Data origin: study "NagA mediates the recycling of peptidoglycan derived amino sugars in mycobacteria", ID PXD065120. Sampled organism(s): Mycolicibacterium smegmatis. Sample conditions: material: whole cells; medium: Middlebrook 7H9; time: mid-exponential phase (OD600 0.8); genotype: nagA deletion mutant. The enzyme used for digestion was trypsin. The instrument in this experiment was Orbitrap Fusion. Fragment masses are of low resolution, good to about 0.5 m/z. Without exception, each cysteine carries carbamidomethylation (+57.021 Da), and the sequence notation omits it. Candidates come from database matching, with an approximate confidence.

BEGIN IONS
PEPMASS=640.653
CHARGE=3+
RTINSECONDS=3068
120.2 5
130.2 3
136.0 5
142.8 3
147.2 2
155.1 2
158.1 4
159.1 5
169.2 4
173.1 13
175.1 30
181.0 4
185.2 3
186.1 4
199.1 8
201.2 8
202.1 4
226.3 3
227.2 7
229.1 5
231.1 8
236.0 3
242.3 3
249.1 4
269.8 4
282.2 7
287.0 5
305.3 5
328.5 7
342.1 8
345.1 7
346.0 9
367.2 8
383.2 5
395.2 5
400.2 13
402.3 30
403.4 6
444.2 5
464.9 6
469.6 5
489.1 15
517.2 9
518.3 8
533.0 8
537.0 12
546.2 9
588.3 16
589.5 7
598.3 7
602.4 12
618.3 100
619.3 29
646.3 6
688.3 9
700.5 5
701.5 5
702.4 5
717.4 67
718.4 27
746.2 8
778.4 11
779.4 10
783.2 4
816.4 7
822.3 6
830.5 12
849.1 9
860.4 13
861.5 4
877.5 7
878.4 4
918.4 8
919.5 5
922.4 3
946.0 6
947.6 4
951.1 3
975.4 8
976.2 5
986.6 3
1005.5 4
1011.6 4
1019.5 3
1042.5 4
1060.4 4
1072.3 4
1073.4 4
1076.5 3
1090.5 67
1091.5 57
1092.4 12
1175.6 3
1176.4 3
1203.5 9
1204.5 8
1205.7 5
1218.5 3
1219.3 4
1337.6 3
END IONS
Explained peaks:
mz,ion
175.1,y1 +R
402.3,y3 +QV
517.2,y4 +D
618.3,y5 +T
717.4,y6 +V
830.5,y7 +L
1060.4,y9 +DD
1175.6,y10 +D
588.3,y10(2+)
173.1,b2 +AT
400.2,b4 +AR
598.3,b6 +PT
860.4,b8 +FD
975.4,b9 +D
1090.5,b10 +D
546.2,b10(2+)
1203.5,b11 +L
602.4,b11(2+)
158.1,y1-NH3
1042.5,y9-H2O
155.1,b2-H2O
383.2,b4-NH3
537.0,b10-H2O(2+)
120.2,Imm-F
403.4,y3 isotope
619.3,y5 isotope
718.4,y6 isotope
861.5,b8 isotope
1091.5,b10 isotope
1204.5,b11 isotope
Hits: {"ATARPTFDDDLVTDQVR": "99%"}
Modified residues: none
Bonds covered: 12 of 16
Protein: Oxidoreductase, aldo/keto reductase family (MSMEI_6564, I7FNY1)
Neutral mass: 1918.937 Da
Residues whose order the peaks leave open: A1-T2, A3-R4, P5-T6, Q15-V16